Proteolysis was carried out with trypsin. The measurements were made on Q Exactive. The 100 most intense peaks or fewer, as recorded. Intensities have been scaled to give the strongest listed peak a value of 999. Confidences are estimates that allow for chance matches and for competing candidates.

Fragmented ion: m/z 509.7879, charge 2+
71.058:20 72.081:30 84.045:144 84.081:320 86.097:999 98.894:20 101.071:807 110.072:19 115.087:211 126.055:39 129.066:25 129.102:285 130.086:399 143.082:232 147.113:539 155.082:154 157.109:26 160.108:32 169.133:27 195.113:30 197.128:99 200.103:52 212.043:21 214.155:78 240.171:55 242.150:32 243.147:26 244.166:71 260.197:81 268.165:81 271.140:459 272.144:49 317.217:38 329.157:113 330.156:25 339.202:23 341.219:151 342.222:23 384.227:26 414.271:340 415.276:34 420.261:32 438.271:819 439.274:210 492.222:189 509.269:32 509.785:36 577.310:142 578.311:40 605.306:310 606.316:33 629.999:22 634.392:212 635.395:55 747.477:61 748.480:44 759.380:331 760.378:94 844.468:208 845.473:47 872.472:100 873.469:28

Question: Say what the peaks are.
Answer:
84.081	imm K-NH3
86.097	imm L/I
129.102	y1-H2O
130.086	y1-NH3
147.113	y1
155.082	internal PG
260.197	y2
268.165	internal IPG
317.217	y3
329.157	b3
414.271	y4
415.276	y4+i
492.222	b4
509.785	parent²⁺
577.310	a5
578.311	a5+i
605.306	b5
759.380	b7
760.378	b7+i
844.468	a8
845.473	a8+i
872.472	b8
873.469	b8+i

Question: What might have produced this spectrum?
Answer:
  RGDYIPGIK: near certain

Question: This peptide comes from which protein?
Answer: pyruvate dehydrogenase (acetyl-transferring) (LtaPh_1813400, A0A640KF87, Leishmania tarentolae), residues 236 to 244.

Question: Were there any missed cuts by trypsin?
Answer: Missed cleavages: 1; C-terminal to R1.

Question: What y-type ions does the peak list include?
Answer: y1, y2, y3 and y4.

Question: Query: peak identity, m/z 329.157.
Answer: The peak at m/z 329.157 belongs to b3, i.e. the first 3 residues (RGD), charge 1+.